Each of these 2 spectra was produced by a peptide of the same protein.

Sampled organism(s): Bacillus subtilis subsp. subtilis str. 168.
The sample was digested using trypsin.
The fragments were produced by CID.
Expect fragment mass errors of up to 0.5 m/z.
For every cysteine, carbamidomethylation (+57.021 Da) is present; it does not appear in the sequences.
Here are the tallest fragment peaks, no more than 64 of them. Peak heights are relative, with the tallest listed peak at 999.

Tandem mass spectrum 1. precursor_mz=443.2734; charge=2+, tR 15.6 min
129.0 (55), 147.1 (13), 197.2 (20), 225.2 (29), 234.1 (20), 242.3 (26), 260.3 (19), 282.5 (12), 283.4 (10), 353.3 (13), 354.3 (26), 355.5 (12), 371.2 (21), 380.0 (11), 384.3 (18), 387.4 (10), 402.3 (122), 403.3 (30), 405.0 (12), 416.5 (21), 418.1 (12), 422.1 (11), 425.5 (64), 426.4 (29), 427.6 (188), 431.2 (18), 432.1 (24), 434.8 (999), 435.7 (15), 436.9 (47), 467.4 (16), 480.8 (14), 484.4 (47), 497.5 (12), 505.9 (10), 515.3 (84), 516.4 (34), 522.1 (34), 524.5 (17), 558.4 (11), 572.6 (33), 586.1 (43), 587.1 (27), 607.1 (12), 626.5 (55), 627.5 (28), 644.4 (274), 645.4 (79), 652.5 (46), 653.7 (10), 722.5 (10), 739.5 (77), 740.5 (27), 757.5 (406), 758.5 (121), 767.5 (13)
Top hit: KLEIPASK (confidence 0.99)
Ions assigned:
y4 402.3
y5 515.3
y6 644.4
y7 757.5
b2 242.3
b3 371.2
b4 484.4
b6 652.5
y6-18 626.5
b2-17 225.2
b3-17 354.3
y4 M+1 403.3
y5 M+1 516.4
y6-18 M+1 627.5
y6 M+1 645.4
b6 M+1 653.7
y7 M+1 758.5

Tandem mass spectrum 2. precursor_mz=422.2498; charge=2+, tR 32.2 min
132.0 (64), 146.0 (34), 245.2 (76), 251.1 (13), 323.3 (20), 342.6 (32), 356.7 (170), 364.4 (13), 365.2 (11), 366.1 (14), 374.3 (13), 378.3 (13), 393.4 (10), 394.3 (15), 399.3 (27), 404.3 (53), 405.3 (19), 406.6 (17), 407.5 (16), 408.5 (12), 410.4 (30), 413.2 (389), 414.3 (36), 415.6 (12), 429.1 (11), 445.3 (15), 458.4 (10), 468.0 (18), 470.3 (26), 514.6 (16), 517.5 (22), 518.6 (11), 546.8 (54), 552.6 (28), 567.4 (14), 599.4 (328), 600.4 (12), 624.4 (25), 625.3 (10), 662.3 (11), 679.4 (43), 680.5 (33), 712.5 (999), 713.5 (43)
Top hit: REIAEIL (confidence 0.95)
Ions assigned:
y1 132.0
y2 245.2
b3 399.3
b4 470.3
b5 599.4
b6 712.5
b6^2+ 356.7
precursor-18^2+ 413.2
b5 M+1 600.4
b6 M+1 713.5

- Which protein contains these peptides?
  Small ribosomal subunit protein uS8 (rpsH, P12879).

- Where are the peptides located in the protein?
  KLEIPASK (24-31), REIAEIL (34-40).

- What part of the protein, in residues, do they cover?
  15/132 residues (11%).